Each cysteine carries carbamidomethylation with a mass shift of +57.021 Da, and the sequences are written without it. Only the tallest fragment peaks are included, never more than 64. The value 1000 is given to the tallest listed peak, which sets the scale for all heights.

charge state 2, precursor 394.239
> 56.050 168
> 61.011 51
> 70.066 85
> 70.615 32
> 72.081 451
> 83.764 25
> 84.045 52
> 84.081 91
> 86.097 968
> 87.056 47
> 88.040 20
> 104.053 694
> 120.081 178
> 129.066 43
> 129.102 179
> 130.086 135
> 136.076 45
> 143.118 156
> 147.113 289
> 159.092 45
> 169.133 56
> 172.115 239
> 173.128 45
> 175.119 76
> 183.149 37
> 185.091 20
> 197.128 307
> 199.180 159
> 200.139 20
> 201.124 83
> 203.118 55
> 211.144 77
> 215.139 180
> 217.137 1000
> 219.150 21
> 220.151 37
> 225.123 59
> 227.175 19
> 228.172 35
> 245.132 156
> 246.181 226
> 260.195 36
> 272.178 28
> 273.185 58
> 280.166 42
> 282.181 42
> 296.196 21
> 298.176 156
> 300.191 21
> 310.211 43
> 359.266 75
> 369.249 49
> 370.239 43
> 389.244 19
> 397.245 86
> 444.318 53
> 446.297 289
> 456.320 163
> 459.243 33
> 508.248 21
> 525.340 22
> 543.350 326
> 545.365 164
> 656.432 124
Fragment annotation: {"y1": 147.11, "y2": 246.18, "y3": 359.27, "y4": 456.32, "y5": 543.35, "y5²⁺": 272.18, "y6": 656.43, "b2": 245.13, "y1-H2O": 129.10, "y1-NH3": 130.09, "y2-H2O": 228.17, "y4-NH3²⁺": 220.15, "y5-H2O": 525.34, "a2": 217.14, "internal LS-CO": 173.13, "internal PL-CO": 183.15, "internal SP": 185.09, "internal LS": 201.12, "internal PL": 211.14, "internal LSP-H2O": 280.17, "internal LSP": 298.18, "internal PLV": 310.21, "internal SPLV": 397.25, "imm. P": 70.07, "imm. V": 72.08, "imm. K-NH3": 84.08, "imm. L/I": 86.10, "imm. M": 104.05}
ID: MLSPLVK (prob. 0.90)
Modified residues: none
Molecular formula: C36H66N8O9S
Explained intensity: 66%
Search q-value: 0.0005
Source protein: Fatty acid synthase (PSYICH_LOCUS3221, A0A9P0G9W7)
Protein's organism: Psylliodes chrysocephalus
Neutral mass: 786.463 Da
Residues whose order the peaks leave open: none

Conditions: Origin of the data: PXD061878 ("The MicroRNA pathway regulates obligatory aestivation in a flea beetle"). Origin (species): Psylliodes chrysocephalus. The digestion used trypsin. The measurements used Q Exactive as the mass spectrometer and HCD for fragmentation.